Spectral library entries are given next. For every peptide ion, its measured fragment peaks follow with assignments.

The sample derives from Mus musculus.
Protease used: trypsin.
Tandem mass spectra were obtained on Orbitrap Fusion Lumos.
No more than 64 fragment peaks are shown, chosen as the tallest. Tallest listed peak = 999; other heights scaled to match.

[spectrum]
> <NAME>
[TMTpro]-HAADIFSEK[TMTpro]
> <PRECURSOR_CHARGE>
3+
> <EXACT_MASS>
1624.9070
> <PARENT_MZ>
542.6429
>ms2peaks
ion at 110.071, 61 "imm H"
ion at 114.693, 15
ion at 117.137, 11
ion at 120.080, 83 "imm F"
ion at 136.076, 17
ion at 137.287, 11
ion at 149.209, 18
ion at 149.221, 15
ion at 174.054, 26
ion at 175.119, 24
ion at 189.086, 13
ion at 201.123, 17
ion at 207.642, 34
ion at 221.640, 88 "b1++"
ion at 230.170, 34
ion at 233.180, 13
ion at 246.420, 12
ion at 257.158, 102 "b2++"
ion at 258.108, 19 "internal AAD"
ion at 278.679, 24
ion at 305.214, 77 "whole tag"
ion at 321.209, 22
ion at 323.224, 70
ion at 342.164, 13
ion at 348.170, 14
ion at 349.689, 14
ion at 350.216, 23
ion at 383.730, 25
ion at 388.287, 28
ion at 392.735, 97
ion at 401.556, 13
ion at 405.110, 40
ion at 407.117, 58
ion at 408.157, 19
ion at 411.159, 13
ion at 414.276, 23 "a1"
ion at 418.680, 19
ion at 442.273, 116 "b1"
ion at 447.137, 38
ion at 451.319, 197 "y1"
ion at 457.262, 18
ion at 492.785, 33
ion at 501.729, 13
ion at 510.734, 17
ion at 513.311, 46 "b2"
ion at 562.351, 20 "y2-H2O"
ion at 580.362, 99 "y2"
ion at 584.346, 105 "b3"
ion at 604.661, 16
ion at 649.389, 19 "y3-H2O"
ion at 666.389, 15
ion at 667.394, 260 "y3"
ion at 699.374, 999 "b4"
ion at 796.457, 13 "y4-H2O"
ion at 812.458, 82 "b5"
ion at 814.463, 129 "y4"
ion at 923.572, 13
ion at 924.445, 15
ion at 928.460, 17
ion at 1048.480, 13
ion at 1083.713, 51
Estimated probability: 99%

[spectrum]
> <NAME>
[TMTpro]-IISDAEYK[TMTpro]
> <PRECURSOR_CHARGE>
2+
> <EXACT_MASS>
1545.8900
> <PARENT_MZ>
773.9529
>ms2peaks
ion at 110.071, 56
ion at 175.118, 48
ion at 178.304, 32
ion at 179.169, 22
ion at 230.169, 335
ion at 233.179, 130
ion at 248.193, 36
ion at 304.229, 28
ion at 305.213, 475 "whole tag"
ion at 321.209, 29
ion at 323.224, 50
ion at 388.287, 97
ion at 390.302, 378 "a1"
ion at 403.144, 29 "internal SDAE"
ion at 417.295, 23
ion at 418.298, 866 "b1"
ion at 418.330, 34
ion at 436.253, 36
ion at 451.319, 406 "y1"
ion at 459.263, 41
ion at 503.386, 41 "a2"
ion at 507.289, 33
ion at 520.964, 34
ion at 531.381, 321 "b2"
ion at 548.372, 73
ion at 612.304, 30
ion at 614.381, 329 "y2"
ion at 618.413, 128 "b3"
ion at 659.342, 29
ion at 665.320, 24
ion at 715.429, 24 "b4-H2O"
ion at 725.411, 29 "y3-H2O"
ion at 733.440, 476 "b4"
ion at 741.947, 23
ion at 742.424, 23
ion at 743.423, 151 "y3"
ion at 804.477, 178 "b5"
ion at 814.462, 342 "y4"
ion at 861.402, 57
ion at 892.485, 38
ion at 905.523, 77 "a6"
ion at 929.489, 103 "y5"
ion at 933.519, 339 "b6"
ion at 968.468, 22
ion at 974.487, 57
ion at 1016.520, 247 "y6"
ion at 1068.586, 35 "a7"
ion at 1087.563, 27
ion at 1096.583, 142 "b7"
ion at 1114.604, 34
ion at 1129.605, 232 "y7"
ion at 1162.612, 48
ion at 1236.661, 41
ion at 1242.687, 92
ion at 1314.716, 36
ion at 1317.733, 99
ion at 1362.768, 21
ion at 1368.734, 40
ion at 1372.755, 46
ion at 1373.765, 117
ion at 1385.758, 217
ion at 1390.774, 349
ion at 1391.777, 999
ion at 1528.885, 42
Estimated probability: 99%

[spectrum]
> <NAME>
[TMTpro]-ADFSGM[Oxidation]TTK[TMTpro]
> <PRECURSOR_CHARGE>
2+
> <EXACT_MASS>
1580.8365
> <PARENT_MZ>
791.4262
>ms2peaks
ion at 110.071, 55
ion at 136.076, 54
ion at 173.149, 101
ion at 175.119, 67
ion at 230.170, 587
ion at 232.176, 83
ion at 276.216, 75
ion at 304.229, 52
ion at 305.214, 467 "whole tag"
ion at 323.224, 263
ion at 348.256, 126 "a1"
ion at 376.251, 179 "b1"
ion at 376.288, 52
ion at 388.287, 112
ion at 390.302, 120
ion at 418.298, 351
ion at 420.241, 379
ion at 451.319, 775 "y1"
ion at 463.283, 92 "a2"
ion at 491.277, 427 "b2"
ion at 534.358, 112 "y2-H2O"
ion at 546.357, 130
ion at 550.386, 113
ion at 552.367, 301 "y2"
ion at 610.352, 101 "a3"
ion at 636.391, 53 "y3-NH3"
ion at 638.347, 135 "b3"
ion at 647.403, 78
ion at 653.414, 153 "y3"
ion at 661.379, 76
ion at 679.427, 79
ion at 725.378, 111 "b4"
ion at 744.492, 232
ion at 757.449, 55
ion at 774.395, 155
ion at 775.462, 152
ion at 782.404, 108 "b5"
ion at 793.475, 126 "y5-CH4SO"
ion at 807.489, 124
ion at 865.437, 135 "b6-CH4SO"
ion at 880.500, 128 "y6-CH4SO"
ion at 903.521, 66
ion at 966.487, 53 "b7-CH4SO"
ion at 1027.572, 202 "y7-CH4SO"
ion at 1032.561, 267
ion at 1091.571, 54 "y7"
ion at 1098.646, 98
ion at 1131.628, 145
ion at 1142.601, 128 "y8-CH4SO"
ion at 1147.627, 60
ion at 1162.639, 90
ion at 1164.654, 99
ion at 1213.640, 54
ion at 1271.711, 52
ion at 1288.671, 103
ion at 1339.697, 86
ion at 1352.770, 52
ion at 1356.712, 194
ion at 1409.808, 75
ion at 1421.728, 94
ion at 1422.697, 57
ion at 1426.824, 636
ion at 1517.849, 999
ion at 1566.828, 81
Estimated probability: 99%

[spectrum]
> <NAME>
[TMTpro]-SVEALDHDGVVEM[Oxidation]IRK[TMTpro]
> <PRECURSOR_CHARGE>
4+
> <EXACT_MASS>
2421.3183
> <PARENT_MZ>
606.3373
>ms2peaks
ion at 110.071, 779 "imm H"
ion at 225.098, 95 "internal DH-CO"
ion at 230.170, 210
ion at 233.180, 72
ion at 253.093, 357 "internal DH"
ion at 323.226, 135
ion at 368.121, 97 "internal DHD"
ion at 388.253, 140
ion at 388.289, 108
ion at 392.247, 186 "b1"
ion at 442.274, 68
ion at 451.321, 290 "y1"
ion at 491.316, 309 "b2"
ion at 495.290, 194
ion at 505.295, 83
ion at 507.326, 79
ion at 535.321, 369
ion at 548.374, 110
ion at 569.081, 69
ion at 578.361, 166
ion at 590.394, 115 "y2-NH3"
ion at 592.363, 89 "a3"
ion at 609.422, 262
ion at 620.358, 908 "b3"
ion at 663.403, 67 "a4"
ion at 665.398, 81
ion at 691.396, 999 "b4"
ion at 718.480, 150
ion at 776.486, 73 "a5"
ion at 803.545, 83 "y4-CH4SO"
ion at 804.479, 227 "b5"
ion at 919.506, 975 "b6"
ion at 1028.571, 80 "a7"
ion at 1031.656, 86 "y6-CH4SO"
ion at 1051.624, 189
ion at 1055.633, 204
ion at 1056.567, 173 "b7"
ion at 1095.653, 85 "y6"
ion at 1147.652, 100
ion at 1171.165, 125
ion at 1171.594, 321 "b8"
ion at 1179.671, 337
ion at 1187.746, 515 "y8-CH4SO"
ion at 1211.674, 369 "p++"
ion at 1215.740, 146
ion at 1228.616, 278 "b9"
ion at 1251.743, 325 "y8"
ion at 1299.690, 159
ion at 1302.773, 600 "y9-CH4SO"
ion at 1366.771, 414 "y9"
ion at 1426.752, 118 "b11"
ion at 1439.832, 441 "y10-CH4SO"
ion at 1503.831, 368 "y10"
ion at 1554.859, 292 "y11-CH4SO"
ion at 1556.818, 98
ion at 1618.856, 167 "y11"
ion at 1667.942, 78 "y12-CH4SO"
ion at 1738.979, 133 "y13-CH4SO"
ion at 1817.135, 591
ion at 1991.027, 253
ion at 2185.203, 75
ion at 2198.199, 74
ion at 2359.335, 748
ion at 2405.321, 121
Estimated probability: 99%

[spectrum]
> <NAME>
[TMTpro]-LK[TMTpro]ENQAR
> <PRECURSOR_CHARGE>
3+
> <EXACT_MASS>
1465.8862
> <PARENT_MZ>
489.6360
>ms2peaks
ion at 112.087, 33 "imm R-NH3"
ion at 115.086, 20
ion at 116.070, 35
ion at 157.108, 29 "y1-H2O"
ion at 158.092, 97 "y1-NH3"
ion at 173.149, 20
ion at 175.119, 483 "y1"
ion at 179.169, 23
ion at 226.082, 34
ion at 229.129, 59 "y2-NH3"
ion at 230.170, 213
ion at 232.177, 33
ion at 233.180, 81
ion at 243.108, 32
ion at 246.156, 72 "y2"
ion at 305.214, 115 "whole tag"
ion at 374.214, 50 "y3"
ion at 388.288, 52
ion at 390.303, 55 "a1"
ion at 418.298, 163 "b1"
ion at 471.231, 60 "y4-NH3"
ion at 617.299, 84 "y5"
ion at 667.378, 36
ion at 819.504, 29
ion at 822.606, 21 "a2"
ion at 850.600, 285 "b2"
ion at 951.647, 52 "a3"
ion at 979.641, 302 "b3"
ion at 996.668, 19
ion at 1049.600, 120 "y6"
ion at 1061.600, 25
ion at 1065.690, 33 "a4"
ion at 1073.580, 42
ion at 1080.603, 48
ion at 1093.685, 264 "b4"
ion at 1096.622, 22
ion at 1110.711, 44
ion at 1122.607, 20
ion at 1127.594, 76
ion at 1132.631, 22
ion at 1133.619, 48
ion at 1144.617, 420
ion at 1146.615, 596
ion at 1150.639, 206
ion at 1152.638, 472
ion at 1154.645, 510
ion at 1156.654, 723
ion at 1162.684, 88
ion at 1172.614, 64
ion at 1180.633, 118
ion at 1182.639, 149
ion at 1184.646, 140
ion at 1193.747, 102 "a5"
ion at 1219.706, 38
ion at 1221.742, 277 "b5"
ion at 1234.719, 78
ion at 1237.729, 201
ion at 1264.780, 42
ion at 1275.750, 22 "b6-NH3"
ion at 1288.731, 123
ion at 1305.756, 999
ion at 1334.751, 98
ion at 1424.868, 23
ion at 1448.880, 36
Estimated probability: 99%

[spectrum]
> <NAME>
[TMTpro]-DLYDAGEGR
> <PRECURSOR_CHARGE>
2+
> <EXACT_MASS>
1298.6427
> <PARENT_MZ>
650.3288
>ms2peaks
ion at 112.087, 33 "imm R-NH3"
ion at 115.086, 13
ion at 116.070, 21
ion at 136.076, 30 "imm Y"
ion at 158.092, 81 "y1-NH3"
ion at 172.108, 22
ion at 175.119, 131 "y1"
ion at 179.170, 14
ion at 187.071, 33 "internal DA"
ion at 215.114, 68 "y2-NH3"
ion at 230.170, 97
ion at 232.140, 357 "y2"
ion at 233.180, 61
ion at 244.093, 19 "internal DAG"
ion at 279.098, 22 "internal YD"
ion at 305.214, 58 "whole tag"
ion at 323.225, 23
ion at 326.146, 17
ion at 344.155, 13 "y3-NH3"
ion at 348.256, 13
ion at 361.182, 14 "y3"
ion at 373.136, 13 "internal DAGE"
ion at 383.167, 19
ion at 388.287, 14
ion at 392.182, 23 "internal LYD"
ion at 401.178, 23 "y4-NH3"
ion at 418.205, 51 "y4"
ion at 420.242, 191 "b1"
ion at 433.273, 15
ion at 440.284, 18
ion at 451.319, 24
ion at 471.231, 18 "y5-H2O"
ion at 472.215, 42 "y5-NH3"
ion at 489.242, 999 "y5"
ion at 505.330, 17 "a2"
ion at 533.326, 111 "b2"
ion at 548.373, 129
ion at 586.257, 13 "y6-H2O"
ion at 604.269, 50 "y6"
ion at 641.323, 21 "p-H2O++"
ion at 668.393, 21 "a3"
ion at 696.389, 61 "b3"
ion at 723.363, 26
ion at 751.359, 80
ion at 767.332, 40 "y7"
ion at 811.416, 332 "b4"
ion at 811.504, 12
ion at 880.416, 490 "y8"
ion at 882.452, 49 "b5"
ion at 939.474, 66 "b6"
ion at 978.419, 25
ion at 995.438, 23
ion at 995.524, 27
ion at 1040.517, 20 "a7"
ion at 1052.466, 20
ion at 1068.517, 72 "b7"
ion at 1070.488, 56
ion at 1084.499, 13
ion at 1121.488, 28
ion at 1138.506, 85
ion at 1138.597, 98
ion at 1139.507, 172
ion at 1145.798, 18
ion at 1281.764, 32
Estimated probability: 99%